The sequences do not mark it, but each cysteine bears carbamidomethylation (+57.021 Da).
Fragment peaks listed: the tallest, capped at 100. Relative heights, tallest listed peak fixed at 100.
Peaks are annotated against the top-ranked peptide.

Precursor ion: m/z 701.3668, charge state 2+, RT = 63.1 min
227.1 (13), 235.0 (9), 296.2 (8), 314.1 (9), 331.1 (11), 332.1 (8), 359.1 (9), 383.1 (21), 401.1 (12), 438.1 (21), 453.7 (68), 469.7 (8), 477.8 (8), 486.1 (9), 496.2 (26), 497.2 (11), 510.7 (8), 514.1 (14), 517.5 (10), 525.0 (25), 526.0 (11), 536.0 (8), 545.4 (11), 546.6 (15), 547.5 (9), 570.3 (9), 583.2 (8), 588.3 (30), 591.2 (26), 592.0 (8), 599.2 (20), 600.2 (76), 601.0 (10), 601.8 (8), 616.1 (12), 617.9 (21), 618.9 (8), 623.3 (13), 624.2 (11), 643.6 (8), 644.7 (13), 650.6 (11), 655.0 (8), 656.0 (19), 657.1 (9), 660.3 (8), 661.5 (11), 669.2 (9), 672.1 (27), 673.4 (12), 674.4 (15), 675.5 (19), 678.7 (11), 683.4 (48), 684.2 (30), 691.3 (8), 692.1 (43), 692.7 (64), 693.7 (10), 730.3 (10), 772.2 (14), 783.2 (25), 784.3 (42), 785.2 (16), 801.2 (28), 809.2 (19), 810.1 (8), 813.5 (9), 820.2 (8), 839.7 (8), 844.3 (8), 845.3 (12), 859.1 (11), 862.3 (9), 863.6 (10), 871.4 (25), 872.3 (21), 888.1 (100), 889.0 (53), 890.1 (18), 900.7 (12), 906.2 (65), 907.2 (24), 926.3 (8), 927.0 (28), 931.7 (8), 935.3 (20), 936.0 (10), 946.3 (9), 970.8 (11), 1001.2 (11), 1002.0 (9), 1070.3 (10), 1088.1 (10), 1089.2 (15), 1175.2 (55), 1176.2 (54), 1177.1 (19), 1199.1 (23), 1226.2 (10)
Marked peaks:
ion	m/z
b2	227.1
b3	314.1
b4-H2O	383.1
b4 or y7++	401.1
y4	438.1
a5	486.1
b5	514.1
y5	525.0
y5 isotope	526.0
y11++	588.3
y12++	644.7
y6	672.1
prec-H2O++	692.1
b7	730.3
y7	801.2
y8	888.1
y8 isotope	889.0
b9-H2O	946.3
y9	1001.2
y10-H2O	1070.3
y11	1175.2
ID: LLSSISEFSSFGK
Certainty: confident
Molecular formula: C64H100N14O21; Mass error: +0.2 ppm; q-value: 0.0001; Measured neutral mass: 1400.719 Da

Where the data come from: Digest: trypsin. Which fragmentation method? CID. Fragment m/z values are accurate only to about 0.5.